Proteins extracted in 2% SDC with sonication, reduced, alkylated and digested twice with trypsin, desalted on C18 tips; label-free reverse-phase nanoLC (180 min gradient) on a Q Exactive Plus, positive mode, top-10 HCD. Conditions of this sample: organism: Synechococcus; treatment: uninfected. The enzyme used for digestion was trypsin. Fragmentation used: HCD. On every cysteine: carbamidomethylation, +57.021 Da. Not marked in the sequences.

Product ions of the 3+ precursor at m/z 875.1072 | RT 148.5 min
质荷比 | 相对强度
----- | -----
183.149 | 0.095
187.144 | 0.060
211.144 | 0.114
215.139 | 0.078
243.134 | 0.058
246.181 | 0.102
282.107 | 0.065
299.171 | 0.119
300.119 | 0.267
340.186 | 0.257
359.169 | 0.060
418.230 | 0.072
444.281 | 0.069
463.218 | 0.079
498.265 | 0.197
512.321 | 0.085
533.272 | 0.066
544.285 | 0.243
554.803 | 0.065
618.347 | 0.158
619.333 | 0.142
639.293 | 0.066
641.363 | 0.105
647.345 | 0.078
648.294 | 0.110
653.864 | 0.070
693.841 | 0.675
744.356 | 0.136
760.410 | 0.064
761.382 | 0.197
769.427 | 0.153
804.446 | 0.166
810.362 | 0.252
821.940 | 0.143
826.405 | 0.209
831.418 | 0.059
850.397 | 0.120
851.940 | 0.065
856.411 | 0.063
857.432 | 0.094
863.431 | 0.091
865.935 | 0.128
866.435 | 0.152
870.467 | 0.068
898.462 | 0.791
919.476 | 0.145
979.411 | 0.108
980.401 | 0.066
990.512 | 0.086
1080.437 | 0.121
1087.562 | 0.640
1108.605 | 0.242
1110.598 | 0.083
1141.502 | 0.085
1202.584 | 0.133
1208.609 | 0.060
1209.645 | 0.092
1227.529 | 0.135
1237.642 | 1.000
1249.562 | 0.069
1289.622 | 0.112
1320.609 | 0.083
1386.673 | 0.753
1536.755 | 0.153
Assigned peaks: 246.181: y2 +VK, 418.230: y4 +GD, 618.347: y6 +SL, 804.446: y8 +SV, 919.476: y9 +D, 990.512: y10 +A, 1087.562: y11 +P, 544.285: y11^2, 1202.584: y12 +D, 1289.622: y13 +S, 1386.673: y14 +P, 693.841: y14^2, 863.431: y17^2 +PLE, 512.321: b4, 641.363: b5 +E, 769.427: b6 +Q, 898.462: b7 +E, 498.265: b8^2 +P, 1108.605: b9 +L, 554.803: b9^2, 1237.642: b10 +E, 1536.755: b13 +PSD, 870.467: a7, 1209.645: a10, 183.149: int. PL-CO, 211.144: int. PL, 215.139: int. EI-CO, 243.134: int. EI, 282.107: int. PSD-H2O, 300.119: int. PSD, 340.186: int. EPL
Call: LREIEQEPLEPSDPADSVSLGDVK
Est. probability: 0.99
PTMs: none
Measured neutral mass: 2622.300 Da
Order taken from the database: L1-I4, S17-V18, S19-L20, G21-D22, V23-K24